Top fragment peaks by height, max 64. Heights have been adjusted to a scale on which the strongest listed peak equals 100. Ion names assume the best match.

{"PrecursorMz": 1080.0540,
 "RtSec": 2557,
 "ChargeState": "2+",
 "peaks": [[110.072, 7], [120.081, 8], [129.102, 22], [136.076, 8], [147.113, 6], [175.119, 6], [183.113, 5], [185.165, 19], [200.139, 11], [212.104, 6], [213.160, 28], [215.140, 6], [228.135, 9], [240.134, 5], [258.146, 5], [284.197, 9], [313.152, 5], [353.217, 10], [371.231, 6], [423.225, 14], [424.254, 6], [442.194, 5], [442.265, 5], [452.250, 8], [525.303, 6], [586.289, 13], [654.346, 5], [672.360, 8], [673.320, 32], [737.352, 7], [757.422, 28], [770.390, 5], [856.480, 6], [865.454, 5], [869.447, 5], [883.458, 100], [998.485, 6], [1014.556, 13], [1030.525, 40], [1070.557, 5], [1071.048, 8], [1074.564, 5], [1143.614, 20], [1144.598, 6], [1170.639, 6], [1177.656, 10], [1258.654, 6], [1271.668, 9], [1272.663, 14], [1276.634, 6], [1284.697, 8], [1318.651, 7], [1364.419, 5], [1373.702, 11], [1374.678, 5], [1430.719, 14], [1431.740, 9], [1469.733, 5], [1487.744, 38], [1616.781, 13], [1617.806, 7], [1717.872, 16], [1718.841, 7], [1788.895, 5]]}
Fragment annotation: 147.113 -> y1 +K; 423.225 -> y3 +FE; 586.289 -> y4 +Y; 673.320 -> y5 +S; 883.458 -> y7 +PI; 1030.525 -> y8 +F; 1143.614 -> y9 +L; 1272.663 -> y10 +E; 1430.719 -> y12 +GT; 1487.744 -> y13 +G; 1616.781 -> y14 +E; 1788.895 -> y16 +AT; 213.160 -> b2 +LV; 284.197 -> b3 +A; 371.231 -> b4 +S; 442.265 -> b5 +A; 672.360 -> b7 +TE; 1276.634 -> b13; 1373.702 -> b14 +P; 129.102 -> y1-H2O; 258.146 -> y2-H2O; 865.454 -> y7-H2O; 1469.733 -> y13-H2O; 353.217 -> b4-H2O; 424.254 -> b5-H2O; 525.303 -> b6-H2O; 654.346 -> b7-H2O; 869.447 -> b10-H2O; 998.485 -> b11-H2O; 1258.654 -> b13-H2O; 1718.841 -> b17-H2O; 185.165 -> a2; 1071.048 -> precursor-H2O(2+); 737.352 -> internal-PISYFE; 120.081 -> imm F; 136.076 -> imm Y
Proposed peptide: LVASATEGGTELFPISYFEK
Est. probability: 99%
Mods: none; Elemental formula: C100H151N21O32; Theoretical neutral mass: 2158.0834 Da; Explained intensity: 70%; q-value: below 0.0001; Observed mass: 2158.093 Da

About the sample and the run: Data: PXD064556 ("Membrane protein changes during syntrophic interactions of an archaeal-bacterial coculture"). Species in the dataset: Nitratidesulfovibrio vulgaris str. Hildenborough and Methanococcus maripaludis S2. For digestion, trypsin was used. Mass spectrometer: Orbitrap Exploris 480. Fragmentation method: HCD.